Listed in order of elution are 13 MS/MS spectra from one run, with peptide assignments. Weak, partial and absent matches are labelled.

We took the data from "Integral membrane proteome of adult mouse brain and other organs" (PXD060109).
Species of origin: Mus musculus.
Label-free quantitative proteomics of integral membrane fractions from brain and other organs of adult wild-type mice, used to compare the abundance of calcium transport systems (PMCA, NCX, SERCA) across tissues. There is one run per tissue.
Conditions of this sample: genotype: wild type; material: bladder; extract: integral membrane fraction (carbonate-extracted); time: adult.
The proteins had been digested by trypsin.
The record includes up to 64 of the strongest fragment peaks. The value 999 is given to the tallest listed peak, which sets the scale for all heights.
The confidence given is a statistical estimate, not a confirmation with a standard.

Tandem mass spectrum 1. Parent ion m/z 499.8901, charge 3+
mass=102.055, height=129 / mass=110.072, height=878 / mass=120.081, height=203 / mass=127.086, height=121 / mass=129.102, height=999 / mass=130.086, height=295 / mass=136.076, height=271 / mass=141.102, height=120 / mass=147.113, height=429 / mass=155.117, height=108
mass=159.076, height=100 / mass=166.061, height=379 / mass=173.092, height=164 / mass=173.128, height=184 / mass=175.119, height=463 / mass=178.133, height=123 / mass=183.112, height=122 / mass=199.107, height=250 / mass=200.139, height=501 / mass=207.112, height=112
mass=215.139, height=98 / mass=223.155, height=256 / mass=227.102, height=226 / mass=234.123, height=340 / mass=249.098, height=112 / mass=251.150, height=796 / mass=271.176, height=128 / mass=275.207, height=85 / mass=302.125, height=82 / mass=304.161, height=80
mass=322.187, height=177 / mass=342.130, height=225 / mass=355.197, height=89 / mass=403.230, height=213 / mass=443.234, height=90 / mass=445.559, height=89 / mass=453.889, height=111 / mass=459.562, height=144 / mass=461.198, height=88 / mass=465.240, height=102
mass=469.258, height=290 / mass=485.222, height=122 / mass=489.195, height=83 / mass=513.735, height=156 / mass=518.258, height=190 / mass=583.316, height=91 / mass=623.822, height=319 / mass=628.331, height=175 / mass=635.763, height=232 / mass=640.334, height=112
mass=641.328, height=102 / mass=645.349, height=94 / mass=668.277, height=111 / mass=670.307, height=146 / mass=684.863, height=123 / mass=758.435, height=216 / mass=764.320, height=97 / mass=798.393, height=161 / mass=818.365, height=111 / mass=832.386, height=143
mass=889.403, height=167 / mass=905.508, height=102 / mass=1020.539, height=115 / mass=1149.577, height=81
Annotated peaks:
175.119,y1
304.161,y2
403.230,y3
518.258,y4
818.365,y6
889.403,y7
513.735,y8^2+
635.763,y10^2+
200.139,a2
102.055,Imm-E
110.072,Imm-H
Putative IDs:
1. NIDEHANE(+57.02)DVER, 65%
2. anything else, 35%

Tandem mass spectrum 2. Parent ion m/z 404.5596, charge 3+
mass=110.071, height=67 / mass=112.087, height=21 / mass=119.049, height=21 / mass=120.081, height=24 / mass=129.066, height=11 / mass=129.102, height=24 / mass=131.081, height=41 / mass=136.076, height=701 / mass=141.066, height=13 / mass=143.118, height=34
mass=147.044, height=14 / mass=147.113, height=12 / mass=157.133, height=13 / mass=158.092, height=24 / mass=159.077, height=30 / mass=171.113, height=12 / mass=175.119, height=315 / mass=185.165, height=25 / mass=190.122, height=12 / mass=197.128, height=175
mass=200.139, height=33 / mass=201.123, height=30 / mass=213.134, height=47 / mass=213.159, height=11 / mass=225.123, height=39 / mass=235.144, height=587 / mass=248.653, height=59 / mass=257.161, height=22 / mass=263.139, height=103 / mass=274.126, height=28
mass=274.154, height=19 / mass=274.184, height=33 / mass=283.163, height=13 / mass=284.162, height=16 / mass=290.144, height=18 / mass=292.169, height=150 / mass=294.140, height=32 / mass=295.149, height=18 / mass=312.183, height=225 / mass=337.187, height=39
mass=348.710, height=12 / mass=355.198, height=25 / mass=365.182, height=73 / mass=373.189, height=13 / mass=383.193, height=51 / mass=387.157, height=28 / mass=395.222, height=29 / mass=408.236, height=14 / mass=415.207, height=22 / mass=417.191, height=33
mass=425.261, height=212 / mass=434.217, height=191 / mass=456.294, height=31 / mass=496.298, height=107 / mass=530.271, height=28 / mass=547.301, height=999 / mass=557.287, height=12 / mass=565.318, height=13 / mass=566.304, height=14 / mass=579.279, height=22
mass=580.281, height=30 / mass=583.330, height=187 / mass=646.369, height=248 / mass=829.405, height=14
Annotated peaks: -
Putative IDs: unidentified

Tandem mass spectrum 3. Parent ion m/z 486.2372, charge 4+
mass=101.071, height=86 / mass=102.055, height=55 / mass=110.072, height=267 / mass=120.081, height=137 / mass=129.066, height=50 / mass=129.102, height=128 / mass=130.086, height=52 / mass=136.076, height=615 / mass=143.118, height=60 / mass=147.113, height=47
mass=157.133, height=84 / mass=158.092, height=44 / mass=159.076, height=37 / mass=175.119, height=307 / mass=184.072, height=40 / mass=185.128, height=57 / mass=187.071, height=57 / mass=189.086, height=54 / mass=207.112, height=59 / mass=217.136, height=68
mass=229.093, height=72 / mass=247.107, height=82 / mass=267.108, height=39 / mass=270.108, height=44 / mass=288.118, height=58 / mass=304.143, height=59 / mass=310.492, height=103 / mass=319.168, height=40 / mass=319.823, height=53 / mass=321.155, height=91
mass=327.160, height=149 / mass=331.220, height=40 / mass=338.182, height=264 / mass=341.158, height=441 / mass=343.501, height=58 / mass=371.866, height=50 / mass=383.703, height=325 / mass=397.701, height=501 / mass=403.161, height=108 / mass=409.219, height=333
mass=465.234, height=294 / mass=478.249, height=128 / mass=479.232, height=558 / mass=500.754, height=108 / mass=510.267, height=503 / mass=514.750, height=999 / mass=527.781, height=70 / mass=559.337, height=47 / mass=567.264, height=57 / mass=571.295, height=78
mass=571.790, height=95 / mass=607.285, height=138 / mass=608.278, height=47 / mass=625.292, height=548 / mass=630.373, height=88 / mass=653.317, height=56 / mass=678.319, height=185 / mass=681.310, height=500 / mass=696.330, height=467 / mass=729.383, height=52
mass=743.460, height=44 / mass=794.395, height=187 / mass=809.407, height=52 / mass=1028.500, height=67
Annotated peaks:
175.119,y1
338.182,y2
409.219,y3
510.267,y4
625.292,y5
696.330,y6
809.407,y7
567.264,b9^2+
158.092,y1-NH3
321.155,y2-NH3
607.285,y5-H2O
304.143,y5-H2O^2+
678.319,y6-H2O
270.108,internal ADT-H2O
288.118,internal ADT
102.055,Imm-E
110.072,Imm-H
136.076,Imm-Y
Putative IDs:
1. (+57.02)-HEMPPHIYAIADTAYR, 45%
2. HEMPPH(+57.02)IYAIADTAYR, 20%
3. anything else, 35%
Positional isomers that this scan does not fully resolve.

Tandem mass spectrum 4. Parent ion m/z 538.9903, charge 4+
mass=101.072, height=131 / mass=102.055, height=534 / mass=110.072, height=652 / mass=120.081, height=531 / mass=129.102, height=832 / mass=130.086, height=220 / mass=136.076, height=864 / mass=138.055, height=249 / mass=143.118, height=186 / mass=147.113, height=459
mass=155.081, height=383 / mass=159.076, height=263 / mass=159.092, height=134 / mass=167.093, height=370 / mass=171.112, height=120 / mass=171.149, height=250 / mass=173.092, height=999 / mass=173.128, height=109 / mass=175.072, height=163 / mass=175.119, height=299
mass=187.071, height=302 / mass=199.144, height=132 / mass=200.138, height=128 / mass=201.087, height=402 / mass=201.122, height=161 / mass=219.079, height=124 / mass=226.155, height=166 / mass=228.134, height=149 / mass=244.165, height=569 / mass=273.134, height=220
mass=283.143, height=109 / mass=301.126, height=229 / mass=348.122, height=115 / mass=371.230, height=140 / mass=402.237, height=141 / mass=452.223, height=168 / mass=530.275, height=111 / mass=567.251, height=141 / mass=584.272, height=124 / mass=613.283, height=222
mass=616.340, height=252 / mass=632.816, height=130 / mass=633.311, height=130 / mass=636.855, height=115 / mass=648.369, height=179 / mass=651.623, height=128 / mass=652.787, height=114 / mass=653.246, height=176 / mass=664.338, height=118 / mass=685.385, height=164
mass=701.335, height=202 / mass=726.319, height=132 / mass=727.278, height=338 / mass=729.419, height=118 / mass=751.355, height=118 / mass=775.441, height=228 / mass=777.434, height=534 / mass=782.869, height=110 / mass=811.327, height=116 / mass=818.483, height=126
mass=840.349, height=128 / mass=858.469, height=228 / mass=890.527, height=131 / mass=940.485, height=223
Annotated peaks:
147.113,y1
244.165,y2
402.237,y4
648.369,y6
632.816,y10^2+
701.335,y11^2+
782.869,y12^2+
584.272,y14^3+
613.283,y15^3+
651.623,y16^3+
201.087,b2
129.102,y1-H2O
130.086,y1-NH3
226.155,y2-H2O
173.092,a2
102.055,Imm-E
110.072,Imm-H
120.081,Imm-F
136.076,Imm-Y
Putative IDs:
1. AEDSGEYHC(+57.02)VYH(+57.02)FVSAPK, 55%
2. AEDSGEYH(+57.02)C(+57.02)VYHFVSAPK, 15%
3. anything else, 30%
Positional isomers that this scan does not fully resolve.

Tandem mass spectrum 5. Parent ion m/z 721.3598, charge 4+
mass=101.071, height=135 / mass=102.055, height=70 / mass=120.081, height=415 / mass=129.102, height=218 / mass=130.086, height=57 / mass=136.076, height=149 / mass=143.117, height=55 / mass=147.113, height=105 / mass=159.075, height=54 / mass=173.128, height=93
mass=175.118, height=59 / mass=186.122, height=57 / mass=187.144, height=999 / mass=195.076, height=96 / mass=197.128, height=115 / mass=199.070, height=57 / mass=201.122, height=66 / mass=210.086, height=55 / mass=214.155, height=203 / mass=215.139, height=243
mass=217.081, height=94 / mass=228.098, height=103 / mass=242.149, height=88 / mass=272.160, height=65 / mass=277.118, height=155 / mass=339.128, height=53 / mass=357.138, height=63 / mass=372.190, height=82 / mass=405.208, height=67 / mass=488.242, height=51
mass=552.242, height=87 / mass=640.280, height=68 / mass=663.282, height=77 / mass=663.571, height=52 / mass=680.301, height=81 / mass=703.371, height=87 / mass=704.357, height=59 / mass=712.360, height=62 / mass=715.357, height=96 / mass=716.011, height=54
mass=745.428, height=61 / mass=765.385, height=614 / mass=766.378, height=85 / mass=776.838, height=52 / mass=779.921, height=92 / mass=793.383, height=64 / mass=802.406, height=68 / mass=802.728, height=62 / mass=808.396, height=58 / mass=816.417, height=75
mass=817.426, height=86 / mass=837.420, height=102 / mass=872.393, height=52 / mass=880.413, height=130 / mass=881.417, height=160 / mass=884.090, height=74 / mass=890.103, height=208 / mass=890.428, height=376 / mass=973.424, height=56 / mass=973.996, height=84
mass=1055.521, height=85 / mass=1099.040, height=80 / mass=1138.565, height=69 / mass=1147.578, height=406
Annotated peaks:
147.113,y1
779.921,y14^2+
837.420,y15^2+
973.996,y18^2+
1055.521,y19^2+
1099.040,y20^2+
1147.578,y21^2+
765.385,y21^3+
808.396,y22^3+
890.103,y25^3+
215.139,b2
272.160,b3
129.102,y1-H2O
130.086,y1-NH3
1138.565,y21-H2O^2+
197.128,b2-H2O
187.144,a2
159.075,internal GT
199.070,internal SE-H2O
217.081,internal SE
102.055,Imm-E
120.081,Imm-F
136.076,Imm-Y
Putative IDs:
1. TLGTSEPSYSSVN(+0.98)RGPPLDRAEVFSSK, 85%
2. anything else, 15%

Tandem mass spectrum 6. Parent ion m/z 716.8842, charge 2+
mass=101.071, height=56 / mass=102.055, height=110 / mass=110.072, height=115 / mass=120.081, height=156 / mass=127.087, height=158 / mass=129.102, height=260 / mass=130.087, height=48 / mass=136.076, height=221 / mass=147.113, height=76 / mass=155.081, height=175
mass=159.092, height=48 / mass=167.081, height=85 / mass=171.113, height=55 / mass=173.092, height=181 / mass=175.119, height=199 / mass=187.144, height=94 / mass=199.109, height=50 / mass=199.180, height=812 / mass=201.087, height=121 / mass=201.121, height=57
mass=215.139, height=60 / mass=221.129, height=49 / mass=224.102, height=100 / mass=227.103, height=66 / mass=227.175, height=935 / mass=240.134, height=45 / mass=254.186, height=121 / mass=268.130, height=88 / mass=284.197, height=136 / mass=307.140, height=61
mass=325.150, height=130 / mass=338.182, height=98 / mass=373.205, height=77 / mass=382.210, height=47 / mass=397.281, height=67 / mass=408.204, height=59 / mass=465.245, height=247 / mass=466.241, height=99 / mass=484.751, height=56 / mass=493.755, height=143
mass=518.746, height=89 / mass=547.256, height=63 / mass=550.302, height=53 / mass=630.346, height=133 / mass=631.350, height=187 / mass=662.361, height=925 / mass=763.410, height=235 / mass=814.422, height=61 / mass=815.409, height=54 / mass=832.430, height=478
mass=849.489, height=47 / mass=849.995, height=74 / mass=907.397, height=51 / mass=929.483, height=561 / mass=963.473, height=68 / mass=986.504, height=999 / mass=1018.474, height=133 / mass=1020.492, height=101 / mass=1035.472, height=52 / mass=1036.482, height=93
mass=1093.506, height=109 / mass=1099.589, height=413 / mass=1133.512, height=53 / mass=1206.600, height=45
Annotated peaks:
175.119,y1
338.182,y2
466.241,y3
662.361,y5
763.410,y6
382.210,y6^2+
1036.482,y8
518.746,y8^2+
1093.506,y9
547.256,y9^2+
1206.600,y10
227.175,b2
397.281,b4
373.205,y6-H2O^2+
1018.474,y8-H2O
199.180,a2
284.197,internal LLG
101.071,Imm-Q
136.076,Imm-Y
Putative IDs:
1. LLLGP(+15.99)C(+57.02)TPVQYR, 75%
2. anything else, 25%

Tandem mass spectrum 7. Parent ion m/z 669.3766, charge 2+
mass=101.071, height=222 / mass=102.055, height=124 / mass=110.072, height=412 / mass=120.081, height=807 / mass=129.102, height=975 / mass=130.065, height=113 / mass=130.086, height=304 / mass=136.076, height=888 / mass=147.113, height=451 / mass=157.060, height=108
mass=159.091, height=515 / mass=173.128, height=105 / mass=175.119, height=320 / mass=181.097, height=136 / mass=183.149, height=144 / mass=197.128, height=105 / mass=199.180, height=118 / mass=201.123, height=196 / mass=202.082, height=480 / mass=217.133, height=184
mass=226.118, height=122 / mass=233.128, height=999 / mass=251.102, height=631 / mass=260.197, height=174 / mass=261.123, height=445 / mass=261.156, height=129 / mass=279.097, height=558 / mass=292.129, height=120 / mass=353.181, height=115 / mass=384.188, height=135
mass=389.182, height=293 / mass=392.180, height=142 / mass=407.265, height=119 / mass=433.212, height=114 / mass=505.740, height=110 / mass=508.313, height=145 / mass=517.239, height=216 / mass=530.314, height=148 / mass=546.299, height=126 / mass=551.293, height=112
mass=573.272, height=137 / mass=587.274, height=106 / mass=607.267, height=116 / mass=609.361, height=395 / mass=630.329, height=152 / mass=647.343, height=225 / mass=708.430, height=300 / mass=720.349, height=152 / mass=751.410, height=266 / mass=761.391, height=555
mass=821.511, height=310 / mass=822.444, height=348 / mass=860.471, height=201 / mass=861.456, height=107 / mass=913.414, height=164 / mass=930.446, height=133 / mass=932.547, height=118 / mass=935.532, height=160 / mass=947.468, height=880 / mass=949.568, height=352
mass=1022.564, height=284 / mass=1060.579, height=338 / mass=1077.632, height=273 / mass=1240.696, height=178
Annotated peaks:
147.113,y1
260.197,y2
407.265,y3
508.313,y4
609.361,y5
708.430,y6
821.511,y7
949.568,y8
1077.632,y9
1240.696,y10
261.123,b2
389.182,b3
517.239,b4
630.329,b5
129.102,y1-H2O
130.086,y1-NH3
932.547,y8-NH3
530.314,y9-H2O^2+
233.128,a2
101.071,Imm-Q
120.081,Imm-F
136.076,Imm-Y
Putative IDs:
1. PYQQLVTTFIK, 99%

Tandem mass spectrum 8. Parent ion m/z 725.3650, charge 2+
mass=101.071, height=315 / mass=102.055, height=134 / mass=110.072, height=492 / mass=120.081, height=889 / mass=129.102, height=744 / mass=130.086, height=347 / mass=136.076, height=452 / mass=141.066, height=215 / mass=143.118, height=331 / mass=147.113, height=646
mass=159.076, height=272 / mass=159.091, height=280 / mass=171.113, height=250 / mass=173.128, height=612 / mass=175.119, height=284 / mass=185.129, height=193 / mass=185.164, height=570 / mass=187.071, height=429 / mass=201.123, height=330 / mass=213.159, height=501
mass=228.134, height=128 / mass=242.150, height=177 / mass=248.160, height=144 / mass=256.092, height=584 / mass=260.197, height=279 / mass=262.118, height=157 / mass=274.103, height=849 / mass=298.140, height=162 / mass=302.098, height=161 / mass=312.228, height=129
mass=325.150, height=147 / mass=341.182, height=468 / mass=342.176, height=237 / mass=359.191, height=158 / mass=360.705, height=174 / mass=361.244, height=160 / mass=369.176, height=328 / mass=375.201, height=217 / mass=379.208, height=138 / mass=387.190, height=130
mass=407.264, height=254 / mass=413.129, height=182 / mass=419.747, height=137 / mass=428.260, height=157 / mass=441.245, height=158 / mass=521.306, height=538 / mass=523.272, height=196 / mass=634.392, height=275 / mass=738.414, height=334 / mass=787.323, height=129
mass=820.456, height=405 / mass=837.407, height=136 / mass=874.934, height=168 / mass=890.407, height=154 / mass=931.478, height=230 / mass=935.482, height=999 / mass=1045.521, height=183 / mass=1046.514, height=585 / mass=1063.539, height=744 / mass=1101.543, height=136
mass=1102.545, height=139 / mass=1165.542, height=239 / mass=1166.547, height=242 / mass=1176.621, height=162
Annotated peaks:
147.113,y1
260.197,y2
407.264,y3
521.306,y4
634.392,y5
820.456,y6
935.482,y7
1063.539,y8
1176.621,y9
187.071,b2
274.103,b3
387.190,b4
129.102,y1-H2O
130.086,y1-NH3
1045.521,y8-H2O
1046.514,y8-NH3
523.272,y8-H2O^2+
256.092,b3-H2O
369.176,b4-H2O
159.076,a2
359.191,a4
173.128,internal SL-CO
201.123,internal SL
228.134,internal IN
242.150,internal LQ
262.118,internal NF
302.098,internal DE(+57.02)
375.201,internal INF
101.071,Imm-Q
120.081,Imm-F
Putative IDs:
1. ADSLQDE(+57.02)INFLK, 70%
2. anything else, 30%

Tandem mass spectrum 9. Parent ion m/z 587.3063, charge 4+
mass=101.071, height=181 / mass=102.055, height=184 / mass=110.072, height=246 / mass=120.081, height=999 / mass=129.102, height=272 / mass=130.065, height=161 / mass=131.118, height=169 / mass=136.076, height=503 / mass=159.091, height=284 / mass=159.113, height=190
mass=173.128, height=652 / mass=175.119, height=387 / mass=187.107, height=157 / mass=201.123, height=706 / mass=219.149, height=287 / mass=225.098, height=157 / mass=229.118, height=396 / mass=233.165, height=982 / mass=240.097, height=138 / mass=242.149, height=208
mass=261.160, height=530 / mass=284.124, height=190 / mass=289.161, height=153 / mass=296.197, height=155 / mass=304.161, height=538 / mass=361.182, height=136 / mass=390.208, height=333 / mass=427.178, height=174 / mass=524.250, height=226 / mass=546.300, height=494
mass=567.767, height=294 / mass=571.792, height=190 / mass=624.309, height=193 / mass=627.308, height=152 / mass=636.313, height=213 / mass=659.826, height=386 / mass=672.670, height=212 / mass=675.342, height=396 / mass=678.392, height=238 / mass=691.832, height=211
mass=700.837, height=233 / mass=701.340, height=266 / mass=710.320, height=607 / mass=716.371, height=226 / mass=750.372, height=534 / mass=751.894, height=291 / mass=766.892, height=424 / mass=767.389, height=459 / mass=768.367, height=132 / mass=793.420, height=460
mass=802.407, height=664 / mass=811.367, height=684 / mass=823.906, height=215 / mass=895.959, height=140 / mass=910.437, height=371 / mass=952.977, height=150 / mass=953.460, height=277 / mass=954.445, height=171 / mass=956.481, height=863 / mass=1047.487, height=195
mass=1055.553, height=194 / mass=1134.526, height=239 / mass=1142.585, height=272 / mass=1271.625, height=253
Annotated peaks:
175.119,y1
304.161,y2
710.320,y5
811.367,y6
910.437,y7
1047.487,y8
524.250,y8^2+
1134.526,y9
567.767,y9^2+
624.309,y10^2+
659.826,y11^2+
716.371,y12^2+
766.892,y13^2+
802.407,y14^2+
952.977,y17^2+
201.123,b2
296.197,b3-H2O
173.128,a2
101.071,Imm-Q
102.055,Imm-E
110.072,Imm-H
767.389,y13^2+ isotope
Putative IDs:
1. LSLQDSVATLALSHVTPH(+57.02)DER, 45%
2. LSLQDSVATLALSHVTPHD(+57.02)ER, 15%
3. LSLQDSVATLALSHVTPHDE(+57.02)R, 10%
4. anything else, 30%
Positional isomers that this scan does not fully resolve.

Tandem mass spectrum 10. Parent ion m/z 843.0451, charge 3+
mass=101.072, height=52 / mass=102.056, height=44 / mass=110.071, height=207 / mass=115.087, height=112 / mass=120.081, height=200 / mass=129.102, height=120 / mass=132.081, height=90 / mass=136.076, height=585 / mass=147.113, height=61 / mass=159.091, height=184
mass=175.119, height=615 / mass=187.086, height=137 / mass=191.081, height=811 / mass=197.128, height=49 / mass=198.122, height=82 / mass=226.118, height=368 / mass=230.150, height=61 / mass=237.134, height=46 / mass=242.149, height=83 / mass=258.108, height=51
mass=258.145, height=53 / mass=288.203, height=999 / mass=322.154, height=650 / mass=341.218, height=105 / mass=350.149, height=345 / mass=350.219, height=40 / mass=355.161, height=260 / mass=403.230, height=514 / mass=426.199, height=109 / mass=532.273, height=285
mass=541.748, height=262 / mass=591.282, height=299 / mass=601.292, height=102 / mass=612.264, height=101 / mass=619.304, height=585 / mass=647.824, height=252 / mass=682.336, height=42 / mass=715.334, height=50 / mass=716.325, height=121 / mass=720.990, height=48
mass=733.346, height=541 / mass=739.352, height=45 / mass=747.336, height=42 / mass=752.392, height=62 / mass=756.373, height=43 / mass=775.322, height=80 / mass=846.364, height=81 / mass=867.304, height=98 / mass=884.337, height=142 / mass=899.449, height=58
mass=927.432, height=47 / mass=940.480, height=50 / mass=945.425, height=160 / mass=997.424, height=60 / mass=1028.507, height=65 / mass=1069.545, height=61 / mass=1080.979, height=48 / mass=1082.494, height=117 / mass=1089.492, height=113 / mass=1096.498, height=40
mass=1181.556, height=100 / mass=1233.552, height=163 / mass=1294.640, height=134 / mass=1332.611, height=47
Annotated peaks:
175.119,y1
288.203,y2
403.230,y3
532.273,y4
619.304,y5
733.346,y6
884.337,y7
997.424,y8
1096.498,y9
1233.552,y10
1332.611,y11
1089.492,y19^2+
350.149,b2
716.325,b12^2+
601.292,y5-H2O
715.334,y6-H2O
1080.979,y19-NH3^2+
322.154,a2
198.122,internal PQ-CO
226.118,internal PQ
237.134,internal VH
258.108,internal QE
350.219,internal HVL
355.161,internal PQE
426.199,internal PQEA
612.264,internal PQEAGE
101.072,Imm-Q
102.056,Imm-E
110.071,Imm-H
136.076,Imm-Y
159.091,Imm-W
Putative IDs:
1. YWPQEAGEYAVHVLC(+47.98)NSEDIR, 90%

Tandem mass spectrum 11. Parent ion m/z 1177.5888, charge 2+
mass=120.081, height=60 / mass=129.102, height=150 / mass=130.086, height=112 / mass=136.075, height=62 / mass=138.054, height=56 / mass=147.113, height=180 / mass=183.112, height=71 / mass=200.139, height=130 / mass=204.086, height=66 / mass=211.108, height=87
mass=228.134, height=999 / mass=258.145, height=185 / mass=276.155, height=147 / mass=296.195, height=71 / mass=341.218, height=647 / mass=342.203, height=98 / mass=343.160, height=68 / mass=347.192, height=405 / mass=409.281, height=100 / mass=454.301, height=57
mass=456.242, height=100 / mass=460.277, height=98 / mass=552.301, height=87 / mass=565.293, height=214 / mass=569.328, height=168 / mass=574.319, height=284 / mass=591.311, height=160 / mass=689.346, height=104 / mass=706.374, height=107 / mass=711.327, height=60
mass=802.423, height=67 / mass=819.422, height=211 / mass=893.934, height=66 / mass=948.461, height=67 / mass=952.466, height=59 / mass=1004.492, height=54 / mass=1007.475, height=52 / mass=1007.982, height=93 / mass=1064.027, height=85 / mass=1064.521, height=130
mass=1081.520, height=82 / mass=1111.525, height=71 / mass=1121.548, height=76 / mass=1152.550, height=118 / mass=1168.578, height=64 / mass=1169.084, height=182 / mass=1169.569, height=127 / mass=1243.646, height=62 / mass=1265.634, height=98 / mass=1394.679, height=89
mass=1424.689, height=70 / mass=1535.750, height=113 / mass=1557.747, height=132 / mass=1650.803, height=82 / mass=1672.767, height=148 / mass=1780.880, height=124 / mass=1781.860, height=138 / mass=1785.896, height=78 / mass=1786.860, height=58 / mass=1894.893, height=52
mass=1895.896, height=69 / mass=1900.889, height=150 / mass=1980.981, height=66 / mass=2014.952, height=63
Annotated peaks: -
Putative IDs: unidentified

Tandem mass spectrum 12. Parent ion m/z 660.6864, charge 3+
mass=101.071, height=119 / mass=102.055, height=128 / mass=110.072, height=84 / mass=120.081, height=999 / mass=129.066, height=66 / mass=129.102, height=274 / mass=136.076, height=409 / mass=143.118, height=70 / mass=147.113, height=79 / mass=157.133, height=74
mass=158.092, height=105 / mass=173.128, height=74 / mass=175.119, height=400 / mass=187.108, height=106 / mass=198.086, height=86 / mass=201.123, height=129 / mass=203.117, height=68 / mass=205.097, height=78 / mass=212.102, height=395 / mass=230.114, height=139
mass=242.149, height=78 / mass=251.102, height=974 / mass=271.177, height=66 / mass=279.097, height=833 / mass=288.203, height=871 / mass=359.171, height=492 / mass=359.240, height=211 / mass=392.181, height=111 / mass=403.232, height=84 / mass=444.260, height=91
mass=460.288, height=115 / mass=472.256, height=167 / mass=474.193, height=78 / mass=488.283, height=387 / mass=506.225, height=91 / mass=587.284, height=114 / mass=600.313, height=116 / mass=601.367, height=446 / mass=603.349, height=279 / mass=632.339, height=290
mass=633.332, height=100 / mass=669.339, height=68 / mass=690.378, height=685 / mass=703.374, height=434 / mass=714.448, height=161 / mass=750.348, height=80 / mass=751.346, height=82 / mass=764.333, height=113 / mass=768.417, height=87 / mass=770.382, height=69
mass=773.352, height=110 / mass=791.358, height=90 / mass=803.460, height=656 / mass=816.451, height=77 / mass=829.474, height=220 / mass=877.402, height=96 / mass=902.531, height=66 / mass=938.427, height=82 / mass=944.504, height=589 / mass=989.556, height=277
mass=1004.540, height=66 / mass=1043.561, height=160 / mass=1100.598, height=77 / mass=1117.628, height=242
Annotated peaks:
175.119,y1
288.203,y2
403.232,y3
603.349,y5
690.378,y6
803.460,y7
902.531,y8
989.556,y9
1117.628,y10
279.097,b2
392.181,b3
750.348,b6
158.092,y1-NH3
271.177,y2-NH3
1100.598,y10-NH3
251.102,a2
173.128,internal LS-CO
187.108,internal SV
201.123,internal LS
212.102,internal PN
242.149,internal IQ
359.171,internal PNF
472.256,internal LPNF
600.313,internal PNFIQ
101.071,Imm-Q
120.081,Imm-F
136.076,Imm-Y
Putative IDs:
1. N(+0.98)YLPNFIQSVLSSIDLR, 95%

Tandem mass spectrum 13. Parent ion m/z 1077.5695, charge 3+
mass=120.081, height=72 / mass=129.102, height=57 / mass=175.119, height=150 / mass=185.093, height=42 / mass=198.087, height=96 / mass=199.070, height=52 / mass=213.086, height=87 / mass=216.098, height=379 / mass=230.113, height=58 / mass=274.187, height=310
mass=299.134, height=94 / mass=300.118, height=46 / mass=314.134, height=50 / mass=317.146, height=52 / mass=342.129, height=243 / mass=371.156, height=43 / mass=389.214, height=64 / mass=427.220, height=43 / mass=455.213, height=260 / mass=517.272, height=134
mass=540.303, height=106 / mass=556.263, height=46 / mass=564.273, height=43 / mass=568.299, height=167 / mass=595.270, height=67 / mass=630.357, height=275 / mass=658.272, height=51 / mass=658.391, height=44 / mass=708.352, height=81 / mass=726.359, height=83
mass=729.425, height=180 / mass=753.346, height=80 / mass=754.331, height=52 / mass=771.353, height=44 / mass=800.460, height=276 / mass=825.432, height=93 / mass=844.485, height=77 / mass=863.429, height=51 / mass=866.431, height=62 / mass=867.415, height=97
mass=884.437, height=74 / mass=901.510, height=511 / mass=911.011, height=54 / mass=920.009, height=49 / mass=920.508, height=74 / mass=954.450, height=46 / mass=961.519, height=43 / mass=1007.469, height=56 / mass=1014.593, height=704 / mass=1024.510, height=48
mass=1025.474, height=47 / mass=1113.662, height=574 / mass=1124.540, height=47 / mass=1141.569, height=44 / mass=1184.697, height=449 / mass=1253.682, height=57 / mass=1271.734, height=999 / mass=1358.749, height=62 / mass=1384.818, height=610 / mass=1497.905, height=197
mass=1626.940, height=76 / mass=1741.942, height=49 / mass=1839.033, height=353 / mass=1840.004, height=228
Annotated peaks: -
Putative IDs: unassigned